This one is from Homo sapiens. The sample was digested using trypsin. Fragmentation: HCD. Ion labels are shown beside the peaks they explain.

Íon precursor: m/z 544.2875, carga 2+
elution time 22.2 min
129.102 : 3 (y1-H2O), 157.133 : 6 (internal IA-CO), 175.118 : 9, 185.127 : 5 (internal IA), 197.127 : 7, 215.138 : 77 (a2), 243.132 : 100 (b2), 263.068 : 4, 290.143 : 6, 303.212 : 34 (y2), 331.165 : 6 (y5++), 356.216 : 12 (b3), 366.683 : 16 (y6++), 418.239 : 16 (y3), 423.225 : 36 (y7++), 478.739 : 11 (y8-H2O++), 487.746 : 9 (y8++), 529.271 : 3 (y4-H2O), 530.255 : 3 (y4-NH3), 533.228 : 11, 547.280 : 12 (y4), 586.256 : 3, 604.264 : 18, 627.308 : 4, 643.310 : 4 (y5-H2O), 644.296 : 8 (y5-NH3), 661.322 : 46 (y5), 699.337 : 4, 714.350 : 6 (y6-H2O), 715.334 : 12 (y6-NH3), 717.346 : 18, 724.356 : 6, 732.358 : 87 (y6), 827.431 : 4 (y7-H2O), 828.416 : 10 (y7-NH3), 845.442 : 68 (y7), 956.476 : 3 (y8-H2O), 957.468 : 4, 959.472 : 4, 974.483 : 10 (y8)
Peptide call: LEIANEDRK [99%]
Elemental formula: C45H78N14O17
Calculated mass: 1086.5669 Da
Explained intensity: 86%
Protein match: Coiled-coil domain-containing protein 89 (CCDC89, Q8N998)
Protein positions: 300-308
Protein's organism: Homo sapiens
Precursor neutral mass: 1086.560 Da
Order taken from the database: R8-K9